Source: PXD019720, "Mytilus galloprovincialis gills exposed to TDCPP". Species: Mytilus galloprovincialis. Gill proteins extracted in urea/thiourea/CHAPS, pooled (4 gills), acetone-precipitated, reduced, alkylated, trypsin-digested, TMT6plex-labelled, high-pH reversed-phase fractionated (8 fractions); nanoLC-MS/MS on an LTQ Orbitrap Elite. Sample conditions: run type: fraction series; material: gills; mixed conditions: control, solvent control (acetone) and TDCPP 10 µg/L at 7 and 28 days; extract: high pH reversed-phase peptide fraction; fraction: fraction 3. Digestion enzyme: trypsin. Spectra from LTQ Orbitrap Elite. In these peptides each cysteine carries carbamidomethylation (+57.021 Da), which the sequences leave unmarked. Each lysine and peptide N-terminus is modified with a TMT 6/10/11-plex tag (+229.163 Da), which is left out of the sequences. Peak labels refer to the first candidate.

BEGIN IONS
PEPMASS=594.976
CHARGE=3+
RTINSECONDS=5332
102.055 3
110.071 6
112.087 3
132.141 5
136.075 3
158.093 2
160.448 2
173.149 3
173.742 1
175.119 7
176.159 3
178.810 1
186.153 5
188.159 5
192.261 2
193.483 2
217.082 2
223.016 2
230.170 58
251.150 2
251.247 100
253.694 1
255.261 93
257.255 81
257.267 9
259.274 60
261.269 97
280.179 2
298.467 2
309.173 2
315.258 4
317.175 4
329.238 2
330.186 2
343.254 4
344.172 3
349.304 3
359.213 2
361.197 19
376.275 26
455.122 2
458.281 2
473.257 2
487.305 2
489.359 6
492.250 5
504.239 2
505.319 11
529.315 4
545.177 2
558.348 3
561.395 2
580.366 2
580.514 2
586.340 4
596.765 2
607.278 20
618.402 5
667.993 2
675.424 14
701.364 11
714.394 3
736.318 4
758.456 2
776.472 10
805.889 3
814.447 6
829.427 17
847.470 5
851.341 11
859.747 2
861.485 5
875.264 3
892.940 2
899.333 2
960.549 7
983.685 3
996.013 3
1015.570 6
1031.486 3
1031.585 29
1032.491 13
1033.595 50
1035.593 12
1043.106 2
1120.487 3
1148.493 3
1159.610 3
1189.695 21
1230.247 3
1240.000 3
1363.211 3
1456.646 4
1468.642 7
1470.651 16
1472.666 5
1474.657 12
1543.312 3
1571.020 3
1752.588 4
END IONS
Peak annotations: tag ion = 230.17, y1 = 376.28, b3 = 607.28, y4 = 675.42, b5 = 851.34, y2 = 505.32, y5 = 776.47, b2 = 492.25, y3 = 618.40, b4 = 736.32, y8-17 = 1159.61, immonium E = 102.06, immonium R-17 = 112.09, b8-17 = 1148.49, y6-17^2+ = 458.28, y5-18 = 758.46, y2-18 = 487.31
Suggested sequence: MMDEDRTGLEK (confidence 0.90)
Modified residues: only the fixed ones | Formula: C68[13C]8H129N17[15N]2O25S2 | Bonds covered: 9 of 10 | Protein: Cilia- and flagella-associated protein 45 (MGAL_10B036346, A0A8B6EZW6) | Protein positions: 303-313 | Organism: Mytilus galloprovincialis | Neutral mass: 1781.906 Da